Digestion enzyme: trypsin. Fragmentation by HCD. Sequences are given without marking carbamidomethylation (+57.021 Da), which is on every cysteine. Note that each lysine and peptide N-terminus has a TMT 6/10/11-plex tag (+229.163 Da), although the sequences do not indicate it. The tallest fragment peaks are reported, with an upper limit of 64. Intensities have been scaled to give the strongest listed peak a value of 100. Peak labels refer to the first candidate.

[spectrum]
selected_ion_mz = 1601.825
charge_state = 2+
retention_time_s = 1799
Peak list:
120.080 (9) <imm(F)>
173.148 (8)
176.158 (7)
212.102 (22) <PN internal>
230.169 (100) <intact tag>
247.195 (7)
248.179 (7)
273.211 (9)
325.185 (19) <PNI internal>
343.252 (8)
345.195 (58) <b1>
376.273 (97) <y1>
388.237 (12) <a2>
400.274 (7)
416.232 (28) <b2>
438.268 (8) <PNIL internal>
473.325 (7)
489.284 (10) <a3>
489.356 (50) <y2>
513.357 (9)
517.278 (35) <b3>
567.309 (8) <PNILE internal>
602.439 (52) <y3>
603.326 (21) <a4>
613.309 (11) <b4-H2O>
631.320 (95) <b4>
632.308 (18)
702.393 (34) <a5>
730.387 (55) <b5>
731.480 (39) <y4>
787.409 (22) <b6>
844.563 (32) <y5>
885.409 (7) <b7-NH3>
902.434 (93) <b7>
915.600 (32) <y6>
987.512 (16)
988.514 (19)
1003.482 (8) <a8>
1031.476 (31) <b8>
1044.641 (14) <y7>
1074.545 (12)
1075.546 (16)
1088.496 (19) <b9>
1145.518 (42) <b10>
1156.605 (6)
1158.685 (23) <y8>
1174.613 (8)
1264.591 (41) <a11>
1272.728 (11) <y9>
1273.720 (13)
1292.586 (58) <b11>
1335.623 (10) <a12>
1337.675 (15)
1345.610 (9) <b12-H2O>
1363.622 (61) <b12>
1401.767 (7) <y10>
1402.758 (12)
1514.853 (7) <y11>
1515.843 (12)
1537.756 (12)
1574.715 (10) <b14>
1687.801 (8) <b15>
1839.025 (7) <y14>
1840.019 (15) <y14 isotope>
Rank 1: DATNVGDEGGFAPNILENNEALELLK via the M+1 peak
P(correct): 0.65
Alternative assignments: DATNVGDEGGFAPNILEN[Deamidated]NEALELLK (confidence 0.25)
The 1 Da shift has two readings: isotope or deamidation.